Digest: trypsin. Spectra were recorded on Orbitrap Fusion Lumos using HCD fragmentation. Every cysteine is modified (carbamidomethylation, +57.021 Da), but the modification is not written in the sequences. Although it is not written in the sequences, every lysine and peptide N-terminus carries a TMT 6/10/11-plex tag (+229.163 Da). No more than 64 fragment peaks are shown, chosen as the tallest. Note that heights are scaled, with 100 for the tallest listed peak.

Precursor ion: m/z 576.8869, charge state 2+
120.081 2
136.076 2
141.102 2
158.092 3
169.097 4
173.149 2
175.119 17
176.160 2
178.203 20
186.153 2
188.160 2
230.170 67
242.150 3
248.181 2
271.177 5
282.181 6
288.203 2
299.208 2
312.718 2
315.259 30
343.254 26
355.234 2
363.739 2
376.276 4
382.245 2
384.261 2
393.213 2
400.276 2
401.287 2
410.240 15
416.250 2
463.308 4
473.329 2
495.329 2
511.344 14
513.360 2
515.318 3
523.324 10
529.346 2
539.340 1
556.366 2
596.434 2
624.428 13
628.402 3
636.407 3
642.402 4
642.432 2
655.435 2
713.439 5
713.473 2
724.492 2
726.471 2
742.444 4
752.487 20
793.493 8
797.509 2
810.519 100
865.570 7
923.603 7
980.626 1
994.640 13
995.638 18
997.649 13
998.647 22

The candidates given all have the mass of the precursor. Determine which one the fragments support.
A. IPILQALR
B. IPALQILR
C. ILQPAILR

The answer is B.

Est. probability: 99%
What each peak is: 175.119 -> y1, 288.203 -> y2, 401.287 -> y3, 529.346 -> y4, 642.432 -> y5, 713.473 -> y6, 810.519 -> y7, 343.254 -> b1, 511.344 -> b3, 624.428 -> b4, 752.487 -> b5, 865.570 -> b6, 158.092 -> y1-NH3, 271.177 -> y2-NH3, 384.261 -> y3-NH3, 793.493 -> y7-NH3, 315.259 -> a1, 596.434 -> a4, 724.492 -> a5, 141.102 -> internal PA-CO, 169.097 -> internal PA, 242.150 -> internal LQ, 282.181 -> internal PAL, 355.234 -> internal LQI, 410.240 -> internal PALQ, 523.324 -> internal PALQI, 636.407 -> internal PALQIL, 230.170 -> cleaved tag